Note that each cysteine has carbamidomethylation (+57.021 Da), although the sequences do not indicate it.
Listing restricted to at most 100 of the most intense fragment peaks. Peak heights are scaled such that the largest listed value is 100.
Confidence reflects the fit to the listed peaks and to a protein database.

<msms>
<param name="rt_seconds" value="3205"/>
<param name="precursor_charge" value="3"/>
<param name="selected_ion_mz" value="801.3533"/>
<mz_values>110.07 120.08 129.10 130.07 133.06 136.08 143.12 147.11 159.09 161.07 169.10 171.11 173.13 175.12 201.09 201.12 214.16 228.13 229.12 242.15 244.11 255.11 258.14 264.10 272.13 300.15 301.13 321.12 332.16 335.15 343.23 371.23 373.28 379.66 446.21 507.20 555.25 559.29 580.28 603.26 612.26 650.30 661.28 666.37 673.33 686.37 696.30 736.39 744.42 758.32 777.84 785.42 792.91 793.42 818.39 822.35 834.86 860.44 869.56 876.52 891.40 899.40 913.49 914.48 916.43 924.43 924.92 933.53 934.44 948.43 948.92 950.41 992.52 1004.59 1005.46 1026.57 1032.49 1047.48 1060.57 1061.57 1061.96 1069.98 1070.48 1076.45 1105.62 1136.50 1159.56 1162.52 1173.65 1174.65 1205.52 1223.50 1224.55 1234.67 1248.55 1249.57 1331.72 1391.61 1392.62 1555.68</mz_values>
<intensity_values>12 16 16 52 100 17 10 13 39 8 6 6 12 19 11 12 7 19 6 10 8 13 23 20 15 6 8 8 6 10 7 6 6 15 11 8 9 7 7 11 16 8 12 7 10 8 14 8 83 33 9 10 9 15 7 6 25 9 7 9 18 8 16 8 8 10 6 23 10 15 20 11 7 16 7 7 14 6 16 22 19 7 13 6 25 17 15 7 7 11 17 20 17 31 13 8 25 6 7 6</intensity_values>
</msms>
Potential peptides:
#1 VEFHHGDQWSPAYNLNWGMN | 99%
Monoisotopic mass: 2401.0334 Da | Mass error: +1.9 ppm | Bond coverage: 14 of 19 | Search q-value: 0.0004 | Measured neutral mass: 2401.038 Da
Peaks accounted for: {"110.07": "immonium H", "120.08": "immonium F", "133.06": "y1+", "136.08": "immonium Y", "159.09": "immonium W", "201.12": "a2+", "229.12": "b2+", "264.10": "y2+", "321.12": "y3+", "446.21": "internal PAYN", "507.20": "y4+", "559.29": "internal PAYNL", "603.26": "b10-H2O++", "612.26": "b10++", "650.30": "b5+", "673.33": "internal PAYNLN", "696.30": "b12++", "777.84": "b13++", "822.35": "b7+", "834.86": "b14++", "891.40": "b15++", "948.43": "b16++", "948.92": "b16++ isotope", "950.41": "b8+", "1069.98": "b18++", "1070.48": "b18++ isotope", "1136.50": "b9+", "1205.52": "b10-H2O+", "1223.50": "b10+", "1248.55": "y11-H2O+", "1391.61": "b12+", "1392.62": "b12+ isotope"}

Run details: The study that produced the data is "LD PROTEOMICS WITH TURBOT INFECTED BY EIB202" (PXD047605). Organism: Scophthalmus maximus. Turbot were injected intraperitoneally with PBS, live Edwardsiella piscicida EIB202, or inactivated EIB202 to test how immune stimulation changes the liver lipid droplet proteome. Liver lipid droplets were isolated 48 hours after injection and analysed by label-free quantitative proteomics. Sample details: material: liver lipid droplets; time: 48 hours post-injection; treatment: PBS injection (control). Cleavage enzyme: trypsin. Setup: Q Exactive HF, HCD.